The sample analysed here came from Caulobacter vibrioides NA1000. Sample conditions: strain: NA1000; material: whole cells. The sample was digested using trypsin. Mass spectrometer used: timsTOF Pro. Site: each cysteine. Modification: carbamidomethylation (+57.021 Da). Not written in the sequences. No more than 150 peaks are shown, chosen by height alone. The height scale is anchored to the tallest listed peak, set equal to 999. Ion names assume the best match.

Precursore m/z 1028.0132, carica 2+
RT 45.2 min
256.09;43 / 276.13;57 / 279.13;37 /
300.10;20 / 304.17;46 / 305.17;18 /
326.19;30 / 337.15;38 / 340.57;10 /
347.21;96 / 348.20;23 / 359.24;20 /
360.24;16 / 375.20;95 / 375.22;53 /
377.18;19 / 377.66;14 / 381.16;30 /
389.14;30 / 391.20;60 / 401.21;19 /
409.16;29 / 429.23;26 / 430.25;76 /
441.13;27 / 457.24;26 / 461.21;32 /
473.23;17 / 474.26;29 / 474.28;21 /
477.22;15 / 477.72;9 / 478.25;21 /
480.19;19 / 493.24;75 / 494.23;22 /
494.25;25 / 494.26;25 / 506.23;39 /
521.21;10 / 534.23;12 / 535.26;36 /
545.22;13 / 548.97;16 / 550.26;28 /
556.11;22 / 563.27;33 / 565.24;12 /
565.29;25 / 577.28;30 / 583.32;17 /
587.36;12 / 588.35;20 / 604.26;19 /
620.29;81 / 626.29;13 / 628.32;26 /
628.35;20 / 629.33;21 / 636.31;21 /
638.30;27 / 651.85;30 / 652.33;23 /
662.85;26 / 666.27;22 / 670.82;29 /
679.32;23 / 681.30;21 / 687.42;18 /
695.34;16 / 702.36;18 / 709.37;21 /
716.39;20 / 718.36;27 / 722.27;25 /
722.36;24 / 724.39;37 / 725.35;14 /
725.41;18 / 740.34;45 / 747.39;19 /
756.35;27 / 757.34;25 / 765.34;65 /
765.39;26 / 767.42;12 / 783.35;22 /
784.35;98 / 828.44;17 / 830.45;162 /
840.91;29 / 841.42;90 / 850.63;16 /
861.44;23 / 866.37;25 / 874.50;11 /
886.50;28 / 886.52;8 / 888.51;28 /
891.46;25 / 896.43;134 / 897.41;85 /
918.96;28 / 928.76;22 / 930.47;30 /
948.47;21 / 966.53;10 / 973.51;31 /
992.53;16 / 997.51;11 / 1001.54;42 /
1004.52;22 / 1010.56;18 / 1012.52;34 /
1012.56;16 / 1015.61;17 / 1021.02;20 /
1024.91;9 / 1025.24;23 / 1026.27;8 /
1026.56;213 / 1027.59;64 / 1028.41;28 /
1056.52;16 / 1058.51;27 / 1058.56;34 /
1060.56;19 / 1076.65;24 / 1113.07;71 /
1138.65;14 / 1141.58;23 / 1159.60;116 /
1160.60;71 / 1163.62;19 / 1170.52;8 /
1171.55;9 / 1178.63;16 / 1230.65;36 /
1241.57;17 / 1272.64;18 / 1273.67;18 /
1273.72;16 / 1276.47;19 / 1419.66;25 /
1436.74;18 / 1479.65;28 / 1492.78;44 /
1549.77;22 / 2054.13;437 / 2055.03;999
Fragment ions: {"359.24": "y3+ +AIR", "474.26": "y4+ +D", "587.36": "y5+ +I", "886.50": "y8+ +AEV", "1001.54": "y9+ +D", "1058.56": "y10+ +G", "1159.60": "y11+ +T", "1492.78": "y14+ +GYI", "1549.77": "y15+ +G", "840.91": "y16++ +M", "918.96": "y18++ +GV", "276.13": "b3+ +AFG", "375.20": "b4+ +V", "506.23": "b5+ +M", "563.27": "b6+ +G", "620.29": "b7+ +G", "783.35": "b8+ +Y", "896.43": "b9+ +I", "457.24": "y4-NH3+", "1141.58": "y11-H2O+", "628.32": "y12-NH3++", "709.37": "y13-H2O++", "765.34": "b8-H2O+", "478.25": "a5+", "2055.03": "parent+", "304.17": "internal FGV", "391.20": "internal GGYI", "409.16": "internal MGGY", "305.17": "internal FGV M+1", "1160.60": "y11+ M+1"}
Top hit: AFGVMGGYITGDAEVIDAIR, 0.99
Mods: none; Matched intensity: 37%; Backbone bonds with an ion: 14 of 19; Protein: 5-aminolevulinate synthase (CCNA_01417, A0A0H3C6H4); Position in protein: 249-268; Protein's organism: Caulobacter vibrioides; Measured neutral mass: 2054.012 Da; Residues the ladder does not order: A1-F2, A13-V15, A18-R20